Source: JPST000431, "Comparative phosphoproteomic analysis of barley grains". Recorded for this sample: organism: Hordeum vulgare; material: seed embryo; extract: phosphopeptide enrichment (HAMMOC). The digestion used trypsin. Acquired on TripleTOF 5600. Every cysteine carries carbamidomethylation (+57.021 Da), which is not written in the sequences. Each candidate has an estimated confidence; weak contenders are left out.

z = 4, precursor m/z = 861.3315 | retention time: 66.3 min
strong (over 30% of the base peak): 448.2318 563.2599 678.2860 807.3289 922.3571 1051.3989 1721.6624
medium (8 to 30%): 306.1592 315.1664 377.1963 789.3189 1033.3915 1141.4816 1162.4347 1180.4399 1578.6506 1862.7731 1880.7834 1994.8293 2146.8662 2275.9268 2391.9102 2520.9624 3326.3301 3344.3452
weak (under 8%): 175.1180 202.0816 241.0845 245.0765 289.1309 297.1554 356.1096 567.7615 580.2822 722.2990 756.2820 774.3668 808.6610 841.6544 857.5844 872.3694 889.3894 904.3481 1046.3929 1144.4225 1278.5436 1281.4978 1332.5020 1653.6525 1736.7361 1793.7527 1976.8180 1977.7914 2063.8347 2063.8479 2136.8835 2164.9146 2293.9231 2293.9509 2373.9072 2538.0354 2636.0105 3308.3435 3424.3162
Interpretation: NSIAGHGHDHDHGQDTGGS(ph)NSTEEDEDDAAMR
Match probability: 0.50
Alternatives: NSIAGHGHDHDHGQDTGGSNS(ph)TEEDEDDAAMR 0.35; NSIAGHGHDHDHGQDT(ph)GGSNSTEEDEDDAAMR 0.15
These differ only in where the modification sits.
Precursor neutral mass: 3441.297 Da
Labelled peaks for the first candidate: y1 (175.1180), y2 (306.1592), y3 (377.1963), y4 (448.2318), y5 (563.2599), y6 (678.2860), y7 (807.3289), y8 (922.3571), y9 (1051.3989), y10 (1180.4399), y11 (1281.4978), b2 (202.0816), b3 (315.1664), b6 (580.2822), b8 (774.3668), b9 (889.3894), b11 (1141.4816), b12 (1278.5436), b15 (1578.6506), b17 (1736.7361), b18 (1793.7527), b23 (2391.9102), b24 (2520.9624), b25 (2636.0105), b30+++ (1046.3929), y2-NH3 (289.1309), y7-H2O (789.3189), y8-H2O (904.3481), y9-H2O (1033.3915), y10-H2O (1162.4347), b3-H2O (297.1554), b9-NH3 (872.3694), b19-H3PO4 (1862.7731), b20-H3PO4 (1976.8180), b21-H3PO4 (2063.8347), b22-H3PO4 (2164.9146), b23-H3PO4 (2293.9231), b23-H2O (2373.9072), b25-H3PO4 (2538.0354), int ED (245.0765)